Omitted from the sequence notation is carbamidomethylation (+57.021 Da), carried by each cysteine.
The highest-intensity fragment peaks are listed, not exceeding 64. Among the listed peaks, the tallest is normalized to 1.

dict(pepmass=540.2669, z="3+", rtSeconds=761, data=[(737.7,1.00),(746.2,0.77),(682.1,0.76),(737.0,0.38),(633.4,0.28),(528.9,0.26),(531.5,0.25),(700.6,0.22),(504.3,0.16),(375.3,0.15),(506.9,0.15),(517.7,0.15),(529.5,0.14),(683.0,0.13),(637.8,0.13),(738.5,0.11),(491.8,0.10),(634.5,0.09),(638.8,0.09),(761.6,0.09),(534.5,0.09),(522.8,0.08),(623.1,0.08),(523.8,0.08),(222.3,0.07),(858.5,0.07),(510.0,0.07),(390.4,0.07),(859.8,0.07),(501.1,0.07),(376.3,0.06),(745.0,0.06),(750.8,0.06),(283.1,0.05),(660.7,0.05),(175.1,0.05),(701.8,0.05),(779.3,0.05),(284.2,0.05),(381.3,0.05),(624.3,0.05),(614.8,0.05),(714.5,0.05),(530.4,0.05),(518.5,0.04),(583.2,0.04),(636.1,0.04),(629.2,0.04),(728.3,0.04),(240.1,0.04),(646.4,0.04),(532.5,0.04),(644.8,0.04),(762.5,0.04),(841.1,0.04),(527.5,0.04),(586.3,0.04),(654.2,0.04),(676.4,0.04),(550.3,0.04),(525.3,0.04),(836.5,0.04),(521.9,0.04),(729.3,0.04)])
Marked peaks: 175.1 [y1 +R]; 375.3 [y3 +AE]; 504.3 [y4 +E]; 633.4 [y5 +E]; 761.6 [y6 +K]; 381.3 [y6 2+]; 517.7 [y8 2+ +CL]; 646.4 [y10 2+ +QE]; 682.1 [y11 2+ +A]; 746.2 [y12 2+ +Q]; 858.5 [b7]; 623.1 [b10 2+ +KEE]; 737.0 [y12-H2O 2+]; 534.5 [precursor-H2O 3+]; 634.5 [y5 isotope]; 762.5 [y6 isotope]
Peptide: KQAQECLKEEAER
Posterior probability: 99%
Alternative assignments: -
Modifications: only the fixed ones | Formula: C65H111N21O25S | Theoretical neutral mass: 1617.7781 Da | Share of listed intensity explained: 42% | Bonds covered: 9 of 12 | Source protein: Small ribosomal subunit protein uS2 (rpsB, A0A136WF63) | Location: 74-86 | Taxon: Anaerotignum neopropionicum | Order not fixed by the main ion series: Q4-E5, C6-L7, A11-E12

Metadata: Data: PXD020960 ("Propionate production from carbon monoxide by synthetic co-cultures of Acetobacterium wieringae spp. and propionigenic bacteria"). The study's record names Acetobacterium wieringae and Anaerotignum neopropionicum DSM 3847. Experimental condition: strain: Acetobacterium wieringae strain JM + Anaerotignum neopropionicum DSM 3847; material: cell pellet; treatment: carbon monoxide with 20 mM acetate; medium: basal medium with 1 mM formate, 0.1 g/L yeast extract, 20 mM acetate, CO/N2/CO2 (50:30:20) headspace; time: day 15; extract: SDS lysate, in-gel trypsin digest; fraction: gel slice 1. The digesting enzyme was trypsin. The instrument was LTQ Orbitrap, and the fragmentation method was CID. Fragments were measured at unit resolution, so match them within 0.5 m/z.